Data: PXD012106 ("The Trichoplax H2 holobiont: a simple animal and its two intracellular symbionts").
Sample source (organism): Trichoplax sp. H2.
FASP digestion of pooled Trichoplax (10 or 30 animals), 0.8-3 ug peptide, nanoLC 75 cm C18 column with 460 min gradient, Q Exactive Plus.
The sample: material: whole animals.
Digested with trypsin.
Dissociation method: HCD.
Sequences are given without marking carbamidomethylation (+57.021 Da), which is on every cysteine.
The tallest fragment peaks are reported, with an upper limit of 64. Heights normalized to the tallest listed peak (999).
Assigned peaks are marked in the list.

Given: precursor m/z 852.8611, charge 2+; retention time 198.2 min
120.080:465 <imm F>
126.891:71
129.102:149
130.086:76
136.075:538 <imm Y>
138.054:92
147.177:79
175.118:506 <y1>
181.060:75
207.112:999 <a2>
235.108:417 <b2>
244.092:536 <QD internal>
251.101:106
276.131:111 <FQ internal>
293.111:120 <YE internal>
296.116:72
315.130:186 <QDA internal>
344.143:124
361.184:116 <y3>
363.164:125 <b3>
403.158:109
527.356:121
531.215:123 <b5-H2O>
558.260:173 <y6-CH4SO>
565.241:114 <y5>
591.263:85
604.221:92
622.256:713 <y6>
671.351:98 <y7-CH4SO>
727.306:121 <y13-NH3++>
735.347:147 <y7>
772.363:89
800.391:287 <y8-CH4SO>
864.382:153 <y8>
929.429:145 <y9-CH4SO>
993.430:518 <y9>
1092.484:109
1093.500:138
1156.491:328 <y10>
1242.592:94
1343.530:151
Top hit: SFQDAYEELGGM(+15.99)GER
Certainty: firm, 99%
Calculated mass: 1703.7097 Da; Precursor error: -1.2 ppm; Intensity explained: 79%; Backbone bonds with an ion: 10 of 14; Observed mass: 1703.708 Da